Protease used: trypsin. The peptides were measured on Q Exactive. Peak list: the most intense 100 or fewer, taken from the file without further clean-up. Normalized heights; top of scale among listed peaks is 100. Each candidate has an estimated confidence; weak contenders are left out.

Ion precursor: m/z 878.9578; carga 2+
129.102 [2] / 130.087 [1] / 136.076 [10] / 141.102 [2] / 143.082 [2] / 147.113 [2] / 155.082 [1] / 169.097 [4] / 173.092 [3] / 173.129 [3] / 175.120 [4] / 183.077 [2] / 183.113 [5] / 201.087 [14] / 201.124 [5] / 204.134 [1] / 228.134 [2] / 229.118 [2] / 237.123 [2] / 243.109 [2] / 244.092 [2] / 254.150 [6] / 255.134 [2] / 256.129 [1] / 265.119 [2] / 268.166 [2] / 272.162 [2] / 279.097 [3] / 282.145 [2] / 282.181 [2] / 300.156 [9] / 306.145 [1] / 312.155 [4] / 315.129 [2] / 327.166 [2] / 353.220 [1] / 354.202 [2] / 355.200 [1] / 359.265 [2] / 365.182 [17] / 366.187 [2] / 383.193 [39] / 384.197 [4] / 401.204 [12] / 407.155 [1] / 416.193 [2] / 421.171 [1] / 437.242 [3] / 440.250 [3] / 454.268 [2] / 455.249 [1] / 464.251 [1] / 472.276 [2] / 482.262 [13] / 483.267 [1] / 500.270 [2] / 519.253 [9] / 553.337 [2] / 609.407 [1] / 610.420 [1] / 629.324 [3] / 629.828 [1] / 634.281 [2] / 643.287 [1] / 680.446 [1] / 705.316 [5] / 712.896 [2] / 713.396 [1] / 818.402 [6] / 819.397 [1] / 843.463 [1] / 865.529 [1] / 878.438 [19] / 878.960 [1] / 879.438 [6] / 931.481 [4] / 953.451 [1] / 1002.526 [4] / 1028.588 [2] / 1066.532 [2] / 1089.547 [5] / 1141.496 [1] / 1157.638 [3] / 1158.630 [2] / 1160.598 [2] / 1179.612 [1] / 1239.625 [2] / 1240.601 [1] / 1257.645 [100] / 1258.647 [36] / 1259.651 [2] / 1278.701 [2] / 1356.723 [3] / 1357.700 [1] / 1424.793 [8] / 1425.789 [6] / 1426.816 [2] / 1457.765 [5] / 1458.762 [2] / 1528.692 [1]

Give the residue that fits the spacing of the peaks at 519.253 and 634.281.
For a gap of 115.028, the match is aspartate (D), with residue mass 115.027.

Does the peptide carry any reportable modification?
No reportable modification.

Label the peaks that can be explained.
175.120: y1 +R, 519.253: y5, 634.281: y6 +D, 705.316: y7 +A, 818.402: y8 +L, 931.481: y9 +I, 1002.526: y10 +A, 1089.547: y11 +S, 1160.598: y12 +A, 1257.645: y13 +P, 629.324: y13²⁺, 1356.723: y14 +V, 1457.765: y15 +T, 201.087: b2 +EA, 300.156: b3 +V, 401.204: b4 +T, 500.270: b5 +V, 1239.625: y13-H2O, 183.077: b2-H2O, 282.145: b3-H2O, 383.193: b4-H2O, 482.262: b5-H2O, 173.092: a2, 272.162: a3, 472.276: a5, 878.960: precursor²⁺, 141.102: int. PA-CO, 169.097: int. PA, 173.129: int. VT-CO, 183.113: int. VT-H2O, 201.124: int. VT, 256.129: int. PAS, 268.166: int. VPA, 327.166: int. PASA, 355.200: int. VPAS, 440.250: int. PASAI, 553.337: int. PASAIL, 384.197: b4-H2O iso1, 483.267: b5-H2O iso1, 629.828: y13²⁺ iso1, 1258.647: y13 iso1, 1259.651: y13 iso2, 1458.762: y15 iso1

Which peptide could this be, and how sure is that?
EAVTVPASAILADASGER
Estimated probability: 0.99
Next best: none
Probably mixed in: AAYDQAFGGQAEPAVEYNAAHILVK/3 at m/z 878.44, with 143.082: b2, 147.113: y1, 306.145: b3, 359.265: y3, 421.171: b4, 609.407: y5, 680.446: y6, 865.529: y8, 1028.588: y9, 1157.638: y10, 1424.793: y13